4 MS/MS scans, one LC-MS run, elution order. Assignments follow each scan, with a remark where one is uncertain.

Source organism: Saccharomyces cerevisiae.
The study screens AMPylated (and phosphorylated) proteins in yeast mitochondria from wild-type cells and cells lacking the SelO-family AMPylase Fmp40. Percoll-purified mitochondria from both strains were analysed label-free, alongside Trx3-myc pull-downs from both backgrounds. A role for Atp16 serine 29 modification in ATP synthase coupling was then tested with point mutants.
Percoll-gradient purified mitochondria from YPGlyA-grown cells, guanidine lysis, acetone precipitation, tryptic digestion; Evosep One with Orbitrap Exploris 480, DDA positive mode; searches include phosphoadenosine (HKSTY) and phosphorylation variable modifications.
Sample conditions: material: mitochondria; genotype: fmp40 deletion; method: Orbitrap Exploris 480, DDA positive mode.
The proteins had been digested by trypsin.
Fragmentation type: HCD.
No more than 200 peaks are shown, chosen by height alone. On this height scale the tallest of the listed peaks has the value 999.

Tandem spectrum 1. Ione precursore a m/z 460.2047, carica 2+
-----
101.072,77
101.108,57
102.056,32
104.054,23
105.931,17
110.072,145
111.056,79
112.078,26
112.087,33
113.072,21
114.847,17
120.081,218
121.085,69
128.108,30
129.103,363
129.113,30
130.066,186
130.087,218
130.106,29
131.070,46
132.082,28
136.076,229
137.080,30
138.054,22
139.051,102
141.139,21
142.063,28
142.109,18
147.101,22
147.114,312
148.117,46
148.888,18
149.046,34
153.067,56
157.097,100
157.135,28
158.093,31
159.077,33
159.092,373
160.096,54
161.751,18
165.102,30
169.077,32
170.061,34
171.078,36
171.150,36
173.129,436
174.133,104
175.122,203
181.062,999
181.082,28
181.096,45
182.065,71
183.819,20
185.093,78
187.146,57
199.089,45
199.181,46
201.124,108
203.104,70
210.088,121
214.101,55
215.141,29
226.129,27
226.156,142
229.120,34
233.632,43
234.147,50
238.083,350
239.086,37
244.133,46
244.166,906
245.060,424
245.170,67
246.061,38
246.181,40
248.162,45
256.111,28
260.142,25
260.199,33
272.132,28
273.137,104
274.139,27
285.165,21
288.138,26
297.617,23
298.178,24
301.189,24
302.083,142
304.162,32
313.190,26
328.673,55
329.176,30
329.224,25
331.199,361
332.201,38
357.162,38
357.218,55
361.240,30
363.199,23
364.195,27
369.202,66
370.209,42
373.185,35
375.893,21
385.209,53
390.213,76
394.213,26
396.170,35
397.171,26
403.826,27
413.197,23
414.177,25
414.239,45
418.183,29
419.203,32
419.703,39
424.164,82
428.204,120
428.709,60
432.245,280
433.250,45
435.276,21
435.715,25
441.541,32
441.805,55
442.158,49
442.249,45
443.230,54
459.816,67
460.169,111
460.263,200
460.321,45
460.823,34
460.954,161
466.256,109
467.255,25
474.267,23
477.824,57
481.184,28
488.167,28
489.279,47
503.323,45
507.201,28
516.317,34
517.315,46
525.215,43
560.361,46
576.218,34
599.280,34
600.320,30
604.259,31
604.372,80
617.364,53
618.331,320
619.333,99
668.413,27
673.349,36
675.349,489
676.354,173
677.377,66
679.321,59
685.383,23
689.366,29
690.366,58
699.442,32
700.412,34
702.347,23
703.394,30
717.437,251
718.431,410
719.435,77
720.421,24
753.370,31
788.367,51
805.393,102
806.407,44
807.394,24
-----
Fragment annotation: 181.062 = b2-64 | 244.166 = y2 | 675.349 = y6 | 245.060 = b2 | 159.092 = W immonium | 129.103 = y1-18 | 331.199 = y3 | 238.083 = b3-64 | 618.331 = y5 | 147.114 = y1 | 432.245 = y4 | 130.087 = y1-17 | 676.354 = y6 M+1 | 226.156 = y2-18 | 302.083 = b3 | 428.204 = prec-64(2+) | 619.333 = y5 M+1 | 424.164 = b4-64 | 182.065 = b2-64 M+1 | 245.170 = y2 M+1 | 428.709 = prec-64(2+) M+1 | 101.108 = K immonium | 160.096 = W immonium M+1 | 148.117 = y1 M+1 | 414.239 = y4-18 | 433.250 = y4 M+1 | 525.215 = b5-64 | 246.061 = b2 M+1 | 332.201 = y3 M+1 | 239.086 = b3-64 M+1 | 600.320 = y5-18 | 313.190 = y3-18 | 104.054 = M immonium
Rank 1: M[Oxidation]N[Ammonia-loss]GWTSPK
Reliability: fairly confident, 90%

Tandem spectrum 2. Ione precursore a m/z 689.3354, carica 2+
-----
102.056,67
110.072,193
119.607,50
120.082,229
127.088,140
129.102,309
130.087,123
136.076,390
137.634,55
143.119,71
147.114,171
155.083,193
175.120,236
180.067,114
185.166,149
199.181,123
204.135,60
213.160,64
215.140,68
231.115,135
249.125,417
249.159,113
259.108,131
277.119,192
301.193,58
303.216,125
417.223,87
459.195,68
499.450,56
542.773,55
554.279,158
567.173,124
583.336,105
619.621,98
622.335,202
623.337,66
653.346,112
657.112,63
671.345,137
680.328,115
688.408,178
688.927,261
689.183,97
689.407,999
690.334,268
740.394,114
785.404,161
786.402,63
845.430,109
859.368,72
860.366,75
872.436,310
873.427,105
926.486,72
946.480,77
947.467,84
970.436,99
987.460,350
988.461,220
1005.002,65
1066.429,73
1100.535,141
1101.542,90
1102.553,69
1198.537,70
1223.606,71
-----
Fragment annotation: 249.125 = a2 | 136.076 = Y immonium | 987.460 = y8 | 872.436 = y7 | 129.102 = y1-18 | 120.082 = F immonium | 988.461 = y8 M+1 | 622.335 = y5 | 277.119 = b2 | 147.114 = y1 | 785.404 = y6 | 1100.535 = y9 | 259.108 = b2-18 | 303.216 = y2 | 130.087 = y1-17 | 680.328 = prec-17(2+) | 970.436 = y8-17 | 1101.542 = y9 M+1 | 1102.553 = y9 M+2 | 102.056 = a1 | 623.337 = y5 M+1 | 786.402 = y6 M+1
Rank 1: EFIDSYGFDRK isolated at M+1
Reliability: confident, 99%

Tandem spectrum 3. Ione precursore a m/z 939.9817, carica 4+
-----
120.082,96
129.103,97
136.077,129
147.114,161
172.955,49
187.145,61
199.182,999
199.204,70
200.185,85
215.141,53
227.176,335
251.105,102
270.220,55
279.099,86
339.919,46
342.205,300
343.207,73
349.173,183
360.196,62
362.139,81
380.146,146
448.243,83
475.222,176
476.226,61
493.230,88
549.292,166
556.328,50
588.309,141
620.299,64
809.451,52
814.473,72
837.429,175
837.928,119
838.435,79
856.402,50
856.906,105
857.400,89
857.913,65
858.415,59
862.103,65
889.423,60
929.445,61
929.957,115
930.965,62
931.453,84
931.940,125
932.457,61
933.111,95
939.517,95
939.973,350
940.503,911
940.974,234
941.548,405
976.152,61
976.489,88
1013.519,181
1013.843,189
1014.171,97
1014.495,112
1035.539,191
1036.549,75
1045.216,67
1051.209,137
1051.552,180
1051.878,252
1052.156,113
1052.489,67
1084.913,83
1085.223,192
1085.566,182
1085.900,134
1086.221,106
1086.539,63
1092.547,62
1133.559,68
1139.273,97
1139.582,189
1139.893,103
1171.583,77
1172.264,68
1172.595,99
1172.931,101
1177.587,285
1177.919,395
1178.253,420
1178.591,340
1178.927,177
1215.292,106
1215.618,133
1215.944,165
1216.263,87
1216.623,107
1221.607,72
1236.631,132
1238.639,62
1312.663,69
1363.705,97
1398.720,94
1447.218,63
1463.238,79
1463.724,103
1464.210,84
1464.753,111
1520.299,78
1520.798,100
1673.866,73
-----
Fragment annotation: 199.182 = a2 | 1178.253 = y34(3+) M+2 | 1177.919 = y34(3+) M+1 | 1178.591 = y34(3+) M+3 | 227.176 = b2 | 342.205 = b3 | 1177.587 = y34(3+) | 1051.878 = y31(3+) M+2 | 1035.539 = y9 | 349.173 = y3 | 1013.519 = y30(3+) | 1051.552 = y31(3+) M+1 | 837.429 = y17(2+) | 549.292 = y5 | 1215.944 = y35(3+) M+2 | 147.114 = y1 | 380.146 = DYT internal | 588.309 = b5-18 | 1051.209 = y31(3+) | 1215.618 = y35(3+) M+1 | 1236.631 = y12 | 136.077 = Y immonium | 837.928 = y17(2+) M+1 | 1215.292 = y35(3+) | 251.105 = DY-28 internal | 129.103 = y1-18 | 120.082 = F immonium | 1398.720 = y28(2+) | 493.230 = LDYT internal | 279.099 = DY internal | 200.185 = a2 M+1 | 448.243 = y4 | 362.139 = DYT-18 internal | 1463.238 = y29(2+) | 838.435 = y17(2+) M+2 | 1036.549 = y9 M+1 | 1673.866 = y17 | 343.207 = b3 M+1 | 814.473 = b7-18 | 1312.663 = y26(2+) | 187.145 = TI-28 internal | 215.141 = TI internal | 809.451 = y7
Rank 1: ILDYTIIEATAIKEDGSIVPGPSVGGSPEFITVSDK, carrying a potassium ion in place of a proton (+37.956 Da) at an undetermined site
Reliability: tentative, 40%
Runners-up: something else (tentative, 60%)

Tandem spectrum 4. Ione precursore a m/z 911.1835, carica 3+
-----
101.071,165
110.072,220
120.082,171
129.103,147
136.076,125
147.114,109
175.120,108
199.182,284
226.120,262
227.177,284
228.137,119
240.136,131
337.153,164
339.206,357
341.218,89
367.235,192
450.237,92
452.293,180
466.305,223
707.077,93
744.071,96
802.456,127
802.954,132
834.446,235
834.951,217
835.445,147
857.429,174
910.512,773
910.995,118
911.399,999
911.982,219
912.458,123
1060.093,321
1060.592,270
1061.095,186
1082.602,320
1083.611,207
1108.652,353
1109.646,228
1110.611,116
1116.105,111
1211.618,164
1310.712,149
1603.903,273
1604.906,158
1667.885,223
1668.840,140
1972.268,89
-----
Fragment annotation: 339.206 = PQL internal | 1060.093 = y17(2+) | 1082.602 = y8 | 227.177 = b2 | 199.182 = a2 | 1060.592 = y17(2+) M+1 | 226.120 = QP internal | 834.446 = y13(2+) | 466.305 = b5-18 | 1667.885 = y13 | 834.951 = y13(2+) M+1 | 1083.611 = y8 M+1 | 367.235 = b4-18 | 1061.095 = y17(2+) M+2 | 452.293 = PQLL internal | 101.071 = Q immonium | 1310.712 = y10 | 835.445 = y13(2+) M+2 | 228.137 = VQ internal | 175.120 = y1
Rank 1: LIASVQPQLLPM[Oxidation]LVEPKPWVNWR isolated at M+1
Reliability: fairly confident, 90%